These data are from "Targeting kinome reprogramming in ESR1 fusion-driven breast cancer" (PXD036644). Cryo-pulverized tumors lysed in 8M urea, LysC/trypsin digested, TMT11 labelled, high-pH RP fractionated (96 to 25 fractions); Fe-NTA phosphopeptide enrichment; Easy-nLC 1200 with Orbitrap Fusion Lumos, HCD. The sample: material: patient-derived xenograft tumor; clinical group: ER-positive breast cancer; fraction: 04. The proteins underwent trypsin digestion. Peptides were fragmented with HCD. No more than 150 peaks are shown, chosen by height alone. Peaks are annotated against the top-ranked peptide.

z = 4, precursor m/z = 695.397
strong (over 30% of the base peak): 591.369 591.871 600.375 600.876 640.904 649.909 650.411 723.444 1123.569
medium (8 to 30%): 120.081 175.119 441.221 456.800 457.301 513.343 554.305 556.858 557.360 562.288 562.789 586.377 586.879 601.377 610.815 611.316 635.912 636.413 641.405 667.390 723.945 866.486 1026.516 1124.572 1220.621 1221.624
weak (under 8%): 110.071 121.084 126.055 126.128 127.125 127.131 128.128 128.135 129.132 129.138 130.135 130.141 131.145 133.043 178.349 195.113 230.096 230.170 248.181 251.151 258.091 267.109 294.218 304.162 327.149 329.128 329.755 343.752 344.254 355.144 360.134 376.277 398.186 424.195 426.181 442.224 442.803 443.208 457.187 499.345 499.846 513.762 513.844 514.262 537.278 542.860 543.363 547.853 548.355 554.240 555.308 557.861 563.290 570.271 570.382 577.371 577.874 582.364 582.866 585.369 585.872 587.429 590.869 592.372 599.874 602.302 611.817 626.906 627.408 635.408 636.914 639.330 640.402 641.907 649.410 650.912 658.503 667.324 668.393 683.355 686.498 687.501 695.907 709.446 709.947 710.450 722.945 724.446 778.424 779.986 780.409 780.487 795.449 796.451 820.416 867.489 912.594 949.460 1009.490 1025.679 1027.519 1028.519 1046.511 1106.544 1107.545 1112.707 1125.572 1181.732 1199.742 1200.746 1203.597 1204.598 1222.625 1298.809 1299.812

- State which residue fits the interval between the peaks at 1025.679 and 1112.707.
  Difference 87.028, in line with serine (S) (residue mass 87.032).

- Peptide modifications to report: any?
  Yep: a TMT 6/10/11-plex tag on the N-terminus, a TMT 6/10/11-plex tag on K1 and carbamidomethylation on C13.

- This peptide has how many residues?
  Length: 20 residues.

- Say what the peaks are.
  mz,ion
175.119,y1 +R
304.162,y2 +E
441.221,y3 +H
554.305,y4 +L
667.390,y5 +L
795.449,y6 +Q
866.486,y7 +A
1026.516,y8 +C(+57.02)
513.762,y8++
1123.569,y9 +P
562.288,y9++
1220.621,y10 +P
610.815,y10++
587.429,b1 +(+229.16)-K(+229.16)
294.218,b1++
686.498,b2 +V
343.752,b2++
912.594,b4 +PE
456.800,b4++
1025.679,b5 +L
513.343,b5++
1112.707,b6 +S
556.858,b6++
1199.742,b7 +S
600.375,b7++
1298.809,b8 +V
649.909,b8++
723.444,b9++ +F
779.986,b10++ +L
424.195,y3-NH3
537.278,y4-NH3
778.424,y6-NH3
1009.490,y8-NH3
1106.544,y9-NH3
1203.597,y10-NH3
602.302,y10-NH3++
547.853,b6-H2O++
1181.732,b7-H2O
591.369,b7-H2O++
640.904,b8-H2O++
658.503,a2
195.113,internal-PP
230.096,internal-PC(+57.02)-CO
251.151,internal-LH
258.091,internal-PC(+57.02)
267.109,internal-HE
329.128,internal-PC(+57.02)A
355.144,internal-PPC(+57.02)
360.134,internal-C(+57.02)AQ
426.181,internal-PPC(+57.02)A
457.187,internal-PC(+57.02)AQ
554.240,internal-PPC(+57.02)AQ
570.271,internal-PC(+57.02)AQL
667.324,internal-PPC(+57.02)AQL
683.355,internal-PC(+57.02)AQLL
110.071,immonium H
120.081,immonium F
133.043,immonium C(cam)
230.170,cleaved tag
126.128,reporter
127.125,reporter
127.131,reporter
128.128,reporter
128.135,reporter
129.132,reporter
129.138,reporter
130.135,reporter
130.141,reporter
131.145,reporter
121.084,immonium F 13C
344.254,b2++ 13C
442.224,y3 13C
457.301,b4++ 13C
513.844,b5++ 13C
514.262,y8++ 13C
548.355,b6-H2O++ 13C
555.308,y4 13C
557.360,b6++ 13C
557.861,b6++ 13C2
562.789,y9++ 13C
563.290,y9++ 13C2
591.871,b7-H2O++ 13C
592.372,b7-H2O++ 13C2
600.876,b7++ 13C
601.377,b7++ 13C2
611.316,y10++ 13C
611.817,y10++ 13C2
641.405,b8-H2O++ 13C
641.907,b8-H2O++ 13C2
650.411,b8++ 13C
650.912,b8++ 13C2
668.393,y5 13C
687.501,b2 13C
723.945,b9++ 13C
724.446,b9++ 13C2
780.487,b10++ 13C
796.451,y6 13C
867.489,y7 13C
1027.519,y8 13C
1028.519,y8 13C2
1107.545,y9-NH3 13C
1124.572,y9 13C
1125.572,y9 13C2
1200.746,b7 13C
1204.598,y10-NH3 13C
1221.624,y10 13C
1222.625,y10 13C2
1299.812,b8 13C

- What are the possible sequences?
  (+229.16)-K(+229.16)VPELSSVFLPPC(+57.02)AQLLHER, 99%